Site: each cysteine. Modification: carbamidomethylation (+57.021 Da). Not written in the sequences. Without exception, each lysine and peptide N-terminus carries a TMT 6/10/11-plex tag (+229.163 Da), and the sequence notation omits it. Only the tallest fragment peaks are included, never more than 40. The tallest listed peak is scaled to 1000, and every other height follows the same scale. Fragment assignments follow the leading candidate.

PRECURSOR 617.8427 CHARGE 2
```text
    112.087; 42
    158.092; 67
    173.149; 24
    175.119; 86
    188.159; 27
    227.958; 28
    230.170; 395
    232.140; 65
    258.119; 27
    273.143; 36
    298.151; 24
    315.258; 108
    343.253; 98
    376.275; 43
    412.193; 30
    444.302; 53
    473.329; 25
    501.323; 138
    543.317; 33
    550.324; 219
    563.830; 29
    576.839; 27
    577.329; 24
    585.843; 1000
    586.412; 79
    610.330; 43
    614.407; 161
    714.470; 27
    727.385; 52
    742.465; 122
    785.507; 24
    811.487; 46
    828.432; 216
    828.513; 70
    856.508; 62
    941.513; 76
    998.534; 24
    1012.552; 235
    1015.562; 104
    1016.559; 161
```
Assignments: prec-CH4SO++ (585.843), whole tag (230.170), y8-CH4SO (828.432), b4 (614.407), b3 (501.323), b5 (742.465), a1 (315.258), b1 (343.253), y1 (175.119), a4 (586.412), a6 (828.513), y1-NH3 (158.092), y2 (232.140), b6 (856.508), b2 (444.302), y7-CH4SO (727.385), R-NH3 immonium (112.087), a5 (714.470), a3 (473.329)
Top candidate: ITGIQNM[+15.9949]GR [secure]
Modified residues: oxidation on M7
Chemical formula: C48[13C]4H92N15[15N]O16S
Precursor mass error: +0.5 ppm
Cleavages seen: 8 of 8
Organism: Drosophila melanogaster
Precursor neutral mass: 1233.671 Da
Order not fixed by the main ion series: none

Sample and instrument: The analysed material came from Drosophila melanogaster. Sample details: material: embryos; time: 18-24 h after egg laying; extract: anti-HA immunoprecipitation; mixed conditions: BRWD3-HA IP and Oregon-R control IP, 3 replicates each. Digested with trypsin. Peptides were fragmented with HCD and the spectra were recorded on Orbitrap Fusion.